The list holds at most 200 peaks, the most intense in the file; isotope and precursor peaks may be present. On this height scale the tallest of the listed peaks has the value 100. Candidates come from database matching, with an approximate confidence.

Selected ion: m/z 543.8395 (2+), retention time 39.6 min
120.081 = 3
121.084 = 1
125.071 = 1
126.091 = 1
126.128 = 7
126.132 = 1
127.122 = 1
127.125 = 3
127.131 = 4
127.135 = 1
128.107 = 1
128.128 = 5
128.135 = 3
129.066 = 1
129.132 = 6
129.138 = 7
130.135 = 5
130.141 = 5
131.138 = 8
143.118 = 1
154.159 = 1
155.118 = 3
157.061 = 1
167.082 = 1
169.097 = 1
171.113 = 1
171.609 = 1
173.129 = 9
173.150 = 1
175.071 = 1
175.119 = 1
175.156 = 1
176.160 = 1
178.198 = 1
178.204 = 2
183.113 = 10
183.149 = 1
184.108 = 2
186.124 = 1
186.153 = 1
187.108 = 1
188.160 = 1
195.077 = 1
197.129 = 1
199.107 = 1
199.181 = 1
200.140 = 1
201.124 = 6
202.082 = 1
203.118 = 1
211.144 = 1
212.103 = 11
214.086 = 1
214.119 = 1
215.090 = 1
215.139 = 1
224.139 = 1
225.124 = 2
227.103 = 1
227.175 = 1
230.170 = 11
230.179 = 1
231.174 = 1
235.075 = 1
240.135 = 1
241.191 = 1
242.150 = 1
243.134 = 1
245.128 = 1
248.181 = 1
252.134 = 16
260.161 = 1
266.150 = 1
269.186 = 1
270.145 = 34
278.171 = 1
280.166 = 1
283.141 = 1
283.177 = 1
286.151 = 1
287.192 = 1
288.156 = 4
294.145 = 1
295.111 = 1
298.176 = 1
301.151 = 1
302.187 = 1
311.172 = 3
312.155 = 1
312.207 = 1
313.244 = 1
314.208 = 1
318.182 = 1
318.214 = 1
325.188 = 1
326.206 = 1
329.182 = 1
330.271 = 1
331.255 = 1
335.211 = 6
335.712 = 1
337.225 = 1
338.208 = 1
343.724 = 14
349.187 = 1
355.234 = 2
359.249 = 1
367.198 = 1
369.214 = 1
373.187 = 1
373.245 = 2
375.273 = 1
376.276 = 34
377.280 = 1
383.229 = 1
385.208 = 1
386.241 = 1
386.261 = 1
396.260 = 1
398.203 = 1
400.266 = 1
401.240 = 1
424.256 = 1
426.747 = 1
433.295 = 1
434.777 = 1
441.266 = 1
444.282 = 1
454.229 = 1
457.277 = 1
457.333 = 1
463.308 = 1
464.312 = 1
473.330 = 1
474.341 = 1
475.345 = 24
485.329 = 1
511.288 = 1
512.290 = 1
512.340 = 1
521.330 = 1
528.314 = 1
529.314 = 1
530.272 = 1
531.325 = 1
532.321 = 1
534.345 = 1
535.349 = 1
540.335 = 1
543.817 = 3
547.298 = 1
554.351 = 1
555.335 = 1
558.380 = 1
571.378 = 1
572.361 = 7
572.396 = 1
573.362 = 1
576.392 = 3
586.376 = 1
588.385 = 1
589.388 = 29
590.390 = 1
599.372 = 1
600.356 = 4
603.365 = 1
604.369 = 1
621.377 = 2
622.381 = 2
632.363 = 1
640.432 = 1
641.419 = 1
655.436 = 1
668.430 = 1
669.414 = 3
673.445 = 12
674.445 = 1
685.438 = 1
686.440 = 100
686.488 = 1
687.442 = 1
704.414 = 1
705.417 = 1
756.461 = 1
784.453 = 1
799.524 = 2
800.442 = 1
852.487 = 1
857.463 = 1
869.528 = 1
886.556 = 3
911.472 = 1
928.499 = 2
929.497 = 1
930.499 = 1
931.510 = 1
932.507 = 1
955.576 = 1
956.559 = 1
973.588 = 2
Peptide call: ISSLPNVK[TMT6plex] (99%)
Mods: a TMT 6/10/11-plex tag on K8 | Formula: C46[13C]4H88N11[15N]O14 | Calculated monoisotopic mass: 1085.6647 Da | Error: -0.3 ppm | Cleavages seen: 7 of 7
Explained peaks: 376.276: y1 +K[TMT6plex], 475.345: y2 +V, 589.388: y3 +N, 686.440: y4 +P, 343.724: y4^2, 799.524: y5 +L, 400.266: y5^2, 886.556: y6 +S, 973.588: y7 +S, 201.124: b2 +IS, 288.156: b3 +S, 401.240: b4 +L, 359.249: y1-NH3, 457.333: y2-H2O, 571.378: y3-H2O, 572.361: y3-NH3, 668.430: y4-H2O, 669.414: y4-NH3, 335.211: y4-NH3^2, 869.528: y6-NH3, 434.777: y6-H2O^2, 955.576: y7-H2O, 956.559: y7-NH3, 183.113: b2-H2O, 270.145: b3-H2O, 383.229: b4-H2O, 173.129: a2, 260.161: a3, 373.245: a4, 157.061: SS-H2O internal, 175.071: SS internal, 183.149: LP-CO internal, 184.108: PN-CO internal, 186.124: NV-CO internal, 211.144: LP internal, 212.103: PN internal, 214.119: NV internal, 280.166: SLP-H2O internal, 298.176: SLP internal, 311.172: PNV internal, 325.188: LPN internal, 385.208: SSLP internal, 424.256: LPNV internal, 230.170: intact tag, 126.128: reporter ion, 126.132: reporter ion, 127.122: reporter ion, 127.125: reporter ion, 127.131: reporter ion, 127.135: reporter ion, 128.128: reporter ion, 128.135: reporter ion, 129.132: reporter ion, 129.138: reporter ion, 130.135: reporter ion, 130.141: reporter ion, 131.138: reporter ion, 231.174: intact tag+i, 335.712: y4-NH3^2+i, 377.280: y1+i, 573.362: y3-NH3+i, 590.390: y3+i, 687.442: y4+i

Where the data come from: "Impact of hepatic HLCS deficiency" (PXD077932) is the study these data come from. Sample species: Mus musculus. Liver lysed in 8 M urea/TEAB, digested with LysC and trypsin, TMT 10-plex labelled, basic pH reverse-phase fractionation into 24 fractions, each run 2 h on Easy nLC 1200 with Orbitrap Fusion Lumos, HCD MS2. Sample details: run type: fraction series; material: liver; genotype: Hlcs floxed; time: 24 h fasted; tmt mix: eGFP-injected control and iCre-injected Hlcs liver knockout; fraction: 13. For digestion, trypsin was used. These are HCD spectra acquired on Orbitrap Fusion Lumos.